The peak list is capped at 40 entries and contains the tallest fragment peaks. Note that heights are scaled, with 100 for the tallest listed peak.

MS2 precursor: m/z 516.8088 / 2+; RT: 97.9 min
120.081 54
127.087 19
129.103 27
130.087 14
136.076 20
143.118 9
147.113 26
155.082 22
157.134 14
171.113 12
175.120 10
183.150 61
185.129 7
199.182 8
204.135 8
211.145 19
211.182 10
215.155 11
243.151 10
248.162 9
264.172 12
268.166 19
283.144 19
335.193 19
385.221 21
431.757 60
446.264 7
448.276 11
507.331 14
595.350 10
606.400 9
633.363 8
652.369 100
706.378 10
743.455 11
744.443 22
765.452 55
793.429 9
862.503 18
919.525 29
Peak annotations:
652.37 y6+
183.15 int PL-CO
431.76 y8++
765.45 y7+
120.08 immonium F
919.53 y9+
129.10 y1-H2O+
147.11 y1+
155.08 int GP
335.19 y3+
211.15 int PL
268.17 b3+
127.09 int GP-CO
862.50 y8+
130.09 y1-NH3+
171.11 b2+
448.28 y4+
595.35 y5+
248.16 y2+
143.12 a2+
Peptide: LGPLGFLSTK (99%)
Modifications: none; Calculated monoisotopic mass: 1031.6015 Da; Precursor mass error: +1.5 ppm; Explained intensity: 71%; Bond coverage: 9 of 9; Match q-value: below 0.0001; Stretches of unproven order: none

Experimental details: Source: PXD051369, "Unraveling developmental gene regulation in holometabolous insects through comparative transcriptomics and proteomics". The sample under study is from Bombyx mori. Sample details: material: whole animal; time: pupa, day 3 post-pupation; stage: pupa. Proteolysis: trypsin. Fragmentation was carried out by HCD, with Orbitrap Exploris 480 as the instrument.